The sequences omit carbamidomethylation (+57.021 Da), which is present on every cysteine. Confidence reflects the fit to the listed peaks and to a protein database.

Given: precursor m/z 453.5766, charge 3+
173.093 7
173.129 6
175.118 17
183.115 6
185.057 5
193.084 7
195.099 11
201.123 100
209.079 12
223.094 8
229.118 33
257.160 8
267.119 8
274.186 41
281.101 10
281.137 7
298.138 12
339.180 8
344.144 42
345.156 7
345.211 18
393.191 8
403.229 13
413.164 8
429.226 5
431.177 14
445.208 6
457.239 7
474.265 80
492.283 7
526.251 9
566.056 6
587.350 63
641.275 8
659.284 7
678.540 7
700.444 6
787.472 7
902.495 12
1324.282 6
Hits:
* DLDLDSIIAEVR | 99%
Modified residues: none
Monoisotopic mass: 1357.7089 Da
Precursor mass error: -0.7 ppm
Explained intensity: 70%
Bonds covered: 10 of 11
Source protein: Keratin 4 (KRT4, M3Y5M4)
Protein positions: 310-321
Order not fixed by the main ion series: D1-L2
Fragment ions: y1 (175.118), a2 (201.123), b2 (229.118), y2-NH3 (257.160), y2 (274.186), b3 (344.144), y3 (403.229), int. DLDS (431.177), y4-NH3 (457.239), y4 (474.265), y5 (587.350), b6-H2O (641.275), b6 (659.284), y6 (700.444), y7 (787.472), y8 (902.495)

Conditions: Species of origin: Mustela nigripes. Semen from wild and captive black-footed ferrets kept on different diets (wild prairie dog diet, control horsemeat diet, vitamin E supplemented diet, carcass diet) was profiled by proteomics and transcriptomics to explore links between diet, captivity and fertility. For proteomics, semen from animals of the same diet group was pooled because protein amounts were small. The sample: material: semen (pooled by diet group); method: C18 nanoLC 60 min, Orbitrap Exploris 480, data-dependent acquisition. Digestion of the proteins employed trypsin.